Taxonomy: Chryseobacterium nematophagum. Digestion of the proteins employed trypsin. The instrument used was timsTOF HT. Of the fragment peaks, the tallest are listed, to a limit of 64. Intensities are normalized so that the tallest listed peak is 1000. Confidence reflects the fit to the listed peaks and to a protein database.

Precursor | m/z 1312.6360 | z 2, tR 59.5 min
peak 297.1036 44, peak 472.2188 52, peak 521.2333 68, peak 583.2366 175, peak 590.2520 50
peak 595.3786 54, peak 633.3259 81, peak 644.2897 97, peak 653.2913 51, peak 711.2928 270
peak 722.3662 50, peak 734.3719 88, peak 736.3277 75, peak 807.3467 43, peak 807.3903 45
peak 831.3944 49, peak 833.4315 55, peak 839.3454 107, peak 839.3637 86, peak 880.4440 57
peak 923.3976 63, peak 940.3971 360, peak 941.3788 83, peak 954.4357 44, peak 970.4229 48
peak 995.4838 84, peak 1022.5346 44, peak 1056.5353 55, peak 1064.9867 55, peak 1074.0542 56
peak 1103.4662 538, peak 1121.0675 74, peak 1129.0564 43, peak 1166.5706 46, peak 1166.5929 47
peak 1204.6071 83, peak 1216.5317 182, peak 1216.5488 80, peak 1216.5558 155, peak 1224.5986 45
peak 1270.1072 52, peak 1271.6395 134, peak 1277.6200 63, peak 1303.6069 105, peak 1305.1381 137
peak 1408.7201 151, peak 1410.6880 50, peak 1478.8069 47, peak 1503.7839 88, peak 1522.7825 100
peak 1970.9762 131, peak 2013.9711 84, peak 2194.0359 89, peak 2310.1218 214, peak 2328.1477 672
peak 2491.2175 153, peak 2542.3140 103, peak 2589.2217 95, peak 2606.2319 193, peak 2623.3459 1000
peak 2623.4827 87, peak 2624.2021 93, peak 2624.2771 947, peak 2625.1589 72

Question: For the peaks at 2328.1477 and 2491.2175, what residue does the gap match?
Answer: The gap equals 163.0698 and corresponds to tyrosine (Y), which has a residue mass of 163.0633.

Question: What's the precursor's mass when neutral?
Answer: 2623.257 Da; that is (m/z − 1.00728) times 2.

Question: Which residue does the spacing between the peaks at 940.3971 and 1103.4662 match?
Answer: That is a gap of 163.0691, so it matches tyrosine (Y) (residue mass 163.0633).

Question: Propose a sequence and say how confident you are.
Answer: LTTPYGTFNTQAIIYTQGASQAYD
Match confidence: very high

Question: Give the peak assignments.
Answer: 297.1036 [y2+] | 583.2366 [y5+] | 711.2928 [y7+] | 839.3454 [y8+] | 940.3971 [y9+] | 1103.4662 [y10+] | 1216.5488 [y11+] | 633.3259 [b6+] | 734.3719 [b7+] | 995.4838 [b9+] | 1224.5986 [b11+] | 1408.7201 [b13+] | 1970.9762 [b18+] | 2328.1477 [b22+] | 2491.2175 [b23+] | 2194.0359 [y20-H2O+] | 1277.6200 [b12-H2O+] | 1503.7839 [b14-H2O+] | 2310.1218 [b22-H2O+] | 1303.6069 [prec-H2O++]

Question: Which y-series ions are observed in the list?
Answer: y2, y5, y7, y8, y9, y10 and y11.

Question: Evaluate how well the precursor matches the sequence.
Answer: Theoretical m/z 1312.6294; mass error +5.0 ppm.

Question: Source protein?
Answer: T9SS C-terminal target domain-containing protein (D1632_04965, A0A3M7LFJ5), residues 595 to 618.

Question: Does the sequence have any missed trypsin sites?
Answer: There are none.